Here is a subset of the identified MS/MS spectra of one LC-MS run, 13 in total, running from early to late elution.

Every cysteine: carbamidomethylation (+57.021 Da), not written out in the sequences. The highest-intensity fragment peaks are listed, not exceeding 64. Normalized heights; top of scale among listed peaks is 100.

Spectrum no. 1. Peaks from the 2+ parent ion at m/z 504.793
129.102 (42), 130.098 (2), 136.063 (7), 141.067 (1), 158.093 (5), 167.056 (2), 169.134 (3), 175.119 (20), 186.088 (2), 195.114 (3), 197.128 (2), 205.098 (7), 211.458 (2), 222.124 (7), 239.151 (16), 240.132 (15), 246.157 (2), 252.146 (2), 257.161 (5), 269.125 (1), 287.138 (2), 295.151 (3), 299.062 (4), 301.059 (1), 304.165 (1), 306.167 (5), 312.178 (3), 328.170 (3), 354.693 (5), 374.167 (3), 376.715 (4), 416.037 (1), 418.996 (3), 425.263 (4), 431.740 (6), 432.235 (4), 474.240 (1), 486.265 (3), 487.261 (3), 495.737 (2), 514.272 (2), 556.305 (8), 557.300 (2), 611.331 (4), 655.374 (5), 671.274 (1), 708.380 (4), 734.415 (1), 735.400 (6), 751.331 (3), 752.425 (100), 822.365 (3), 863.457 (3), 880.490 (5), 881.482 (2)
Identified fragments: {"175.119": "y1 +R", "312.178": "y2 +H", "425.263": "y3 +I", "556.305": "y4 +M", "655.374": "y5 +V", "752.425": "y6 +P", "376.715": "y6++", "880.490": "y7 +Q", "257.161": "b2 +KQ", "158.093": "y1-NH3", "295.151": "y2-NH3", "735.400": "y6-NH3", "863.457": "y7-NH3", "432.235": "y7-NH3++", "239.151": "b2-H2O", "240.132": "b2-NH3", "169.134": "internal-PV-CO", "197.128": "internal-PV", "328.170": "internal-PVM"}
Ranking:
- KQPVMIHR - 0.99

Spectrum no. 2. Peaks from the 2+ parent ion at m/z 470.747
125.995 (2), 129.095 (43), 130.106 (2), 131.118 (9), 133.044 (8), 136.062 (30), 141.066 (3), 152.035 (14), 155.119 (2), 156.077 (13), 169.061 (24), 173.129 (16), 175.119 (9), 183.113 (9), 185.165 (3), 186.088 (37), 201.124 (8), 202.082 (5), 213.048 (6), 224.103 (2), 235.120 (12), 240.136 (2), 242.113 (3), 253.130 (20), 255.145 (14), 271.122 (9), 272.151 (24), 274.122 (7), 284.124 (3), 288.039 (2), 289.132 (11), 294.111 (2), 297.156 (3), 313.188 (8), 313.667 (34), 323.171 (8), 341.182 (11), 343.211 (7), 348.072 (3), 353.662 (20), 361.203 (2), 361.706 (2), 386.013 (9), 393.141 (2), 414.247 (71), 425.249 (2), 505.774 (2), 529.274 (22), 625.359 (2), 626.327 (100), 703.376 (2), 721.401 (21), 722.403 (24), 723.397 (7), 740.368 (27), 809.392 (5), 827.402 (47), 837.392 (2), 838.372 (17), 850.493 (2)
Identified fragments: {"175.119": "y1 +R", "343.211": "y3 +AP", "414.247": "y4 +A", "529.274": "y5 +D", "626.327": "y6 +P", "313.667": "y6++", "740.368": "y7 +N", "827.402": "y8 +S", "201.124": "b2 +IS", "255.145": "y2-NH3", "809.392": "y8-H2O", "183.113": "b2-H2O", "297.156": "b3-H2O", "173.129": "a2", "202.082": "internal-SN", "240.136": "internal-AAP", "284.124": "internal-PDA"}
Ranking:
- ISNPDAAPR - 0.99

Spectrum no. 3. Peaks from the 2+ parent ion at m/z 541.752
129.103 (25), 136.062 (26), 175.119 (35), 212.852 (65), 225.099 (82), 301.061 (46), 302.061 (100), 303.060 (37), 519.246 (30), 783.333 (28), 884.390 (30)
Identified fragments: {"175.119": "y1 +R", "783.333": "y6", "884.390": "y7 +T"}
Ranking:
- TPTQDAYMR - 0.90

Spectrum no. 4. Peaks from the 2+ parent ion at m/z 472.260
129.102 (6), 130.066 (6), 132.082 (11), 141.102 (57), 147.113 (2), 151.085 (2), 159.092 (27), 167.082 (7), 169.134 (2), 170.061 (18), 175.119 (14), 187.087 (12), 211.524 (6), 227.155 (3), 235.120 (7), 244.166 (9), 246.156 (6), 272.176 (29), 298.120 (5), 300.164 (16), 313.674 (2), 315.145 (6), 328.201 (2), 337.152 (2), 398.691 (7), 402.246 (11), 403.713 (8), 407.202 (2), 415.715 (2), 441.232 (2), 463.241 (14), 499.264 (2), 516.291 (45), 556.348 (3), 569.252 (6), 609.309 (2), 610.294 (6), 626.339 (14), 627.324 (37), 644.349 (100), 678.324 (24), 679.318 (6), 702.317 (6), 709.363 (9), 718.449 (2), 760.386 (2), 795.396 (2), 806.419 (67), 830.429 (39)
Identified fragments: {"175.119": "y1 +R", "246.156": "y2 +A", "402.246": "y4 +GV", "516.291": "y5 +N", "644.349": "y6 +Q", "830.429": "y7 +W", "415.715": "y7++", "328.201": "y3-NH3", "499.264": "y5-NH3", "627.324": "y6-NH3", "407.202": "y7-NH3++", "272.176": "a2", "315.145": "internal-WQ", "159.092": "imm(W)"}
Ranking:
- IWQNGVAR - 0.99

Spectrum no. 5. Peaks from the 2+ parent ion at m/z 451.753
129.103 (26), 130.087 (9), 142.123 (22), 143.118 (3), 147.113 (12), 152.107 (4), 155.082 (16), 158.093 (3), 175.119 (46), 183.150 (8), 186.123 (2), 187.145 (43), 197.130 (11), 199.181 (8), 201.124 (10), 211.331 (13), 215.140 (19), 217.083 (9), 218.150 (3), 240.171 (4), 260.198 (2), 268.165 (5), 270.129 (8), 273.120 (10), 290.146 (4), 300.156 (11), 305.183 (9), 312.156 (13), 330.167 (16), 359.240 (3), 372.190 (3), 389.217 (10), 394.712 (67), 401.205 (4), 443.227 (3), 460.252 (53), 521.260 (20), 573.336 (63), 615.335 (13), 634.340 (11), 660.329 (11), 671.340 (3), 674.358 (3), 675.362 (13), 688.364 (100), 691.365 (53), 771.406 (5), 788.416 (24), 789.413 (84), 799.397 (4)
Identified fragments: {"175.119": "y1 +R", "290.146": "y2 +D", "389.217": "y3 +V", "460.252": "y4 +A", "573.336": "y5 +I", "688.364": "y6 +D", "789.413": "y7 +T", "215.140": "b2 +IT", "330.167": "b3 +D", "158.093": "y1-NH3", "273.120": "y2-NH3", "372.190": "y3-NH3", "443.227": "y4-NH3", "671.340": "y6-NH3", "771.406": "y7-H2O", "197.130": "b2-H2O", "312.156": "b3-H2O", "187.145": "a2", "217.083": "internal-TD", "300.156": "internal-DIA", "401.205": "internal-TDIA"}
Ranking:
- ITDIAVDR - 0.99
Looks chimeric with: LPGISESAK (2+), giving y1 147.113, y2 218.150, b3 268.165, y3 305.183, y5 521.260, y6 634.340, y7 691.365, y8 788.416

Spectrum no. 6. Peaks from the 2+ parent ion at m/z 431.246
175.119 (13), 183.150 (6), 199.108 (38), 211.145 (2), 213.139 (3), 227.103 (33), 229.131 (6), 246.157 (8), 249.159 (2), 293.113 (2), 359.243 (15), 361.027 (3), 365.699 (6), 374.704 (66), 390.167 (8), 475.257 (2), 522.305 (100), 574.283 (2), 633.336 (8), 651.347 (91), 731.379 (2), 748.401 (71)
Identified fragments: {"175.119": "y1 +R", "246.157": "y2 +A", "359.243": "y3 +I", "522.305": "y4 +Y", "651.347": "y5 +E", "748.401": "y6 +P", "374.704": "y6++", "211.145": "b2 +IP", "229.131": "y2-NH3", "633.336": "y5-H2O", "731.379": "y6-NH3", "365.699": "y6-H2O++", "183.150": "a2", "199.108": "internal-PE-CO", "227.103": "internal-PE", "293.113": "internal-EY", "390.167": "internal-PEY"}
Ranking:
- IPEYIAR - 0.99

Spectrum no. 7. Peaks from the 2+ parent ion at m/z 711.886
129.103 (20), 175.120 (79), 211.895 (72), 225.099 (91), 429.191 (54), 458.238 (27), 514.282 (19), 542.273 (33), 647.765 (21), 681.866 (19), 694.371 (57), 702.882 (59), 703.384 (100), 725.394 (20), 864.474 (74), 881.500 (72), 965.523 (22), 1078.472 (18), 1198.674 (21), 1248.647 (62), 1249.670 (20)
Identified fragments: {"175.120": "y1 +R", "458.238": "y4 +PGE", "881.500": "y8", "1198.674": "y11 +GFI", "225.099": "b2 +HS", "429.191": "b4 +GF", "542.273": "b5 +I", "1248.647": "b12", "864.474": "y8-NH3", "514.282": "a5", "702.882": "precursor-H2O++", "703.384": "precursor-H2O++ isotope"}
Ranking:
- HSGFIPGIRPGER - 0.90

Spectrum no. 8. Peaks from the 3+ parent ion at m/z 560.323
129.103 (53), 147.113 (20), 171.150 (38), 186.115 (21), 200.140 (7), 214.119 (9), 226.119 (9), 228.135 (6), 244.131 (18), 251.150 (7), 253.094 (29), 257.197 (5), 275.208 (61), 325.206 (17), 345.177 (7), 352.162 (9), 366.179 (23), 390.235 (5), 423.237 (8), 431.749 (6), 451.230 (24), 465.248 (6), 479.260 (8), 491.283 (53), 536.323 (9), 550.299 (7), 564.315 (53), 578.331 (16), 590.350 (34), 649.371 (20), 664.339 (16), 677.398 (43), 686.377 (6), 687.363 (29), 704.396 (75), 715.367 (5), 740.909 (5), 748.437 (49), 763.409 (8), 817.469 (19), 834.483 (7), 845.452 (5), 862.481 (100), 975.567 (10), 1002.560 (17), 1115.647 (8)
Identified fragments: {"147.113": "y1 +K", "275.208": "y2 +K", "390.235": "y3 +D", "491.283": "y4 +T", "590.350": "y5 +V", "704.396": "y6 +N", "817.469": "y7 +I", "1002.560": "y9 +AN", "1115.647": "y10 +L", "740.909": "y13++ +DHL", "451.230": "b4", "226.119": "b4++", "564.315": "b5 +L", "677.398": "b6 +L", "748.437": "b7 +A", "862.481": "b8 +N", "431.749": "b8++", "975.567": "b9 +I", "129.103": "y1-H2O", "257.197": "y2-H2O", "686.377": "y6-H2O", "687.363": "y6-NH3", "845.452": "b8-NH3", "171.150": "a2", "423.237": "a4", "536.323": "a5", "834.483": "a8", "200.140": "internal-NI-CO", "214.119": "internal-NV", "228.135": "internal-NI", "244.131": "internal-DK", "251.150": "internal-HL", "253.094": "internal-DH", "345.177": "internal-TDK", "352.162": "internal-VDH", "366.179": "internal-DHL", "465.248": "internal-VDHL", "479.260": "internal-DHLL"}
Ranking:
- VVDHLLANINVTDKK - 0.99

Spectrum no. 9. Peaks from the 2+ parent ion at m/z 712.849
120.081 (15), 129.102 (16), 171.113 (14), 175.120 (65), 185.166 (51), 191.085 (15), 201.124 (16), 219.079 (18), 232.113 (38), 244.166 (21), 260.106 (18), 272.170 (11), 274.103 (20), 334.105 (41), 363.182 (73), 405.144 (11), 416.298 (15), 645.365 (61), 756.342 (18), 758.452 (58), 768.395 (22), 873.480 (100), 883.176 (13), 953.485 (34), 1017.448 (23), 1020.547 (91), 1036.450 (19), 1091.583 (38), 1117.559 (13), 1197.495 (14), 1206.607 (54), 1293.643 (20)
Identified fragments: {"175.120": "y1 +R", "416.298": "y3 +LK", "645.365": "y5 +ND", "758.452": "y6 +I", "873.480": "y7 +D", "1020.547": "y8 +F", "1091.583": "y9 +A", "1206.607": "y10 +D", "1293.643": "y11 +S", "219.079": "b2 +MS", "334.105": "b3 +D", "405.144": "b4 +A", "191.085": "a2", "274.103": "internal-SDA", "120.081": "imm(F)"}
Ranking:
- MSDAFDINDLKR - 0.99

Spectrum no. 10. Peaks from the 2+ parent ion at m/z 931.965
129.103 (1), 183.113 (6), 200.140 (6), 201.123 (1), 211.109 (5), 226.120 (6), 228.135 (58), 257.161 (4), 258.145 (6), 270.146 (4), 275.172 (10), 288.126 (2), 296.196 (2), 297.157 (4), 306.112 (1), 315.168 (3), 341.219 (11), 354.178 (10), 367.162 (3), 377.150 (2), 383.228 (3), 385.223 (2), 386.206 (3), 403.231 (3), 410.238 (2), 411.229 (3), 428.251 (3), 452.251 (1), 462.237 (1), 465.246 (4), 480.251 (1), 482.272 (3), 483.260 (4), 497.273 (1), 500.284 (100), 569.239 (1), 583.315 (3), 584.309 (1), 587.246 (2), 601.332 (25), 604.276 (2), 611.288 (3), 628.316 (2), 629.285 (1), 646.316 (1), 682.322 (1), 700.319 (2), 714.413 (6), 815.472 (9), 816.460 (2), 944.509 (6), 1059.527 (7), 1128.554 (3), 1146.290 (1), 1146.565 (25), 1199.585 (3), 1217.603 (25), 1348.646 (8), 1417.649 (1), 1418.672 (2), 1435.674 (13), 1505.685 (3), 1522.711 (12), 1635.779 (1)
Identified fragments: {"275.172": "y2 +QK", "403.231": "y3 +Q", "500.284": "y4 +P", "601.332": "y5 +T", "714.413": "y6 +L", "815.472": "y7 +T", "944.509": "y8 +E", "1059.527": "y9 +D", "1146.565": "y10 +S", "1217.603": "y11 +A", "1348.646": "y12 +M", "1435.674": "y13 +S", "1522.711": "y14 +S", "1635.779": "y15 +L", "228.135": "b2 +LN", "341.219": "b3 +L", "428.251": "b4 +S", "129.103": "y1-H2O", "257.161": "y2-H2O", "258.145": "y2-NH3", "385.223": "y3-H2O", "386.206": "y3-NH3", "482.272": "y4-H2O", "483.260": "y4-NH3", "583.315": "y5-H2O", "584.309": "y5-NH3", "1128.554": "y10-H2O", "1199.585": "y11-H2O", "1505.685": "y14-NH3", "211.109": "b2-NH3", "410.238": "b4-H2O", "411.229": "b4-NH3", "497.273": "b5-H2O", "628.316": "b6-H2O", "200.140": "a2", "183.113": "internal-LS-H2O", "201.123": "internal-LS", "226.120": "internal-PQ", "297.157": "internal-NLS-H2O", "306.112": "internal-SSM", "315.168": "internal-NLS", "354.178": "internal-PQQ", "377.150": "internal-SSMA"}
Ranking:
- LNLSSMASDETLTPQQK - 0.99

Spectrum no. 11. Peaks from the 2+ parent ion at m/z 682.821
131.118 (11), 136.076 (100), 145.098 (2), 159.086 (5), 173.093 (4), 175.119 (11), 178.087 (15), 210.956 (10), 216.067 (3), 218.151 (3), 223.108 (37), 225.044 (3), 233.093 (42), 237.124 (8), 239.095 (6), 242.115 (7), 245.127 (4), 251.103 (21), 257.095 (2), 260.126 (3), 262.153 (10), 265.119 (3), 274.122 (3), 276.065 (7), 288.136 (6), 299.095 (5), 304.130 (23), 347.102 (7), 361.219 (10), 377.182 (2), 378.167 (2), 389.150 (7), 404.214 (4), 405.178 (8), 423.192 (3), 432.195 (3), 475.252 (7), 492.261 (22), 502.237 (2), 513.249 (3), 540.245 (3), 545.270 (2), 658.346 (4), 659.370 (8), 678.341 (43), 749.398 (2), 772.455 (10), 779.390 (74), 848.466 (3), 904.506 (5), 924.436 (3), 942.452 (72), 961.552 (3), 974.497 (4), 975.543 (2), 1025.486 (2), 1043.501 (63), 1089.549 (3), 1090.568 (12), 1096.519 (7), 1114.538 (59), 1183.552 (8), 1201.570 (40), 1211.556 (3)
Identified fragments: {"175.119": "y1 +R", "262.153": "y2 +S", "361.219": "y3 +V", "492.261": "y4 +M", "678.341": "y5 +W", "779.390": "y6 +T", "942.452": "y7 +Y", "1043.501": "y8 +T", "1114.538": "y9 +A", "1201.570": "y10 +S", "251.103": "b2 +YS", "423.192": "b4 +AT", "245.127": "y2-NH3", "924.436": "y7-H2O", "1025.486": "y8-H2O", "513.249": "y8-H2O++", "1096.519": "y9-H2O", "1183.552": "y10-H2O", "233.093": "b2-H2O", "304.130": "b3-H2O", "405.178": "b4-H2O", "223.108": "a2", "145.098": "internal-AT-CO", "173.093": "internal-AT", "237.124": "internal-TY-CO", "242.115": "internal-SAT-H2O", "260.126": "internal-SAT", "265.119": "internal-TY", "288.136": "internal-TW", "136.076": "imm(Y)"}
Ranking:
- YSATYTWMVSR - 0.99

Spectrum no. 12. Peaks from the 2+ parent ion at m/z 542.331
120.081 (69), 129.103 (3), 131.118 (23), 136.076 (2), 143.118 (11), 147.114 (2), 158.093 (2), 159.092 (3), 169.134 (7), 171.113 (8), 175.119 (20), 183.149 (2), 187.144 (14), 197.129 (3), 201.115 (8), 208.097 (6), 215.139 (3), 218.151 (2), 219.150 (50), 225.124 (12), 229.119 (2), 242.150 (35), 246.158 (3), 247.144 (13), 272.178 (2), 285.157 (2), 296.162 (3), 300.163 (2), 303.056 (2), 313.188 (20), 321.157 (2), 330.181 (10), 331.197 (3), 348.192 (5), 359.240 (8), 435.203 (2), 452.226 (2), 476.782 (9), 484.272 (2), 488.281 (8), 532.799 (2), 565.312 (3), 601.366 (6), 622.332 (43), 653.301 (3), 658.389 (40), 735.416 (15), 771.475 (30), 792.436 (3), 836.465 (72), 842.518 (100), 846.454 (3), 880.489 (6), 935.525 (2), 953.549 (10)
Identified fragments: {"175.119": "y1 +R", "246.158": "y2 +A", "359.240": "y3 +I", "488.281": "y4 +E", "601.366": "y5 +L", "658.389": "y6 +G", "771.475": "y7 +L", "842.518": "y8 +A", "242.150": "b2 +LQ", "313.188": "b3 +A", "158.093": "y1-NH3", "953.549": "y9-NH3", "476.782": "y9-H2O++", "225.124": "b2-NH3", "296.162": "b3-NH3", "143.118": "internal-LG-CO", "171.113": "internal-LG"}
Ranking:
- LQALGLEIAR - 0.99

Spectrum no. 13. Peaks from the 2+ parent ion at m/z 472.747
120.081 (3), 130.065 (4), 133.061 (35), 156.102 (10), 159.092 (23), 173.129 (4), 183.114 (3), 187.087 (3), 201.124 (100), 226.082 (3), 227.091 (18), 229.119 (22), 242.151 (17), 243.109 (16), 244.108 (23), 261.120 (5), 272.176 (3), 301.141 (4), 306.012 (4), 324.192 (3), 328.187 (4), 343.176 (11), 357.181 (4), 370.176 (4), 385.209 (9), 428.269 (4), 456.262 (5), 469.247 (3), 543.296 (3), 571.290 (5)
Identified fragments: {"133.061": "y1 +N", "261.120": "y2 +Q", "229.119": "b2 +DI", "328.187": "b3 +V", "385.209": "b4 +G", "571.290": "b5 +W", "243.109": "y2-H2O", "357.181": "y3-NH3", "201.124": "a2", "543.296": "a5", "242.151": "internal-LQ", "244.108": "internal-GW", "343.176": "internal-VGW", "456.262": "internal-IVGW", "159.092": "imm(W)"}
Ranking:
- DIVGWLQN - 0.99

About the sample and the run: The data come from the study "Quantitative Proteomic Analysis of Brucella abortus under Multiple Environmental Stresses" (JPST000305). Sample: Brucella abortus. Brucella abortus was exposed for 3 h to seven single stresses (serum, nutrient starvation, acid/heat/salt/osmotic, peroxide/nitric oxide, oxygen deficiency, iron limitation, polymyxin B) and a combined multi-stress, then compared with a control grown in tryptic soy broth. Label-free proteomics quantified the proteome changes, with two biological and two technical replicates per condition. Recorded for this sample: strain: 104-M; material: cells. Cleavage enzyme: trypsin. The instrument was Q Exactive.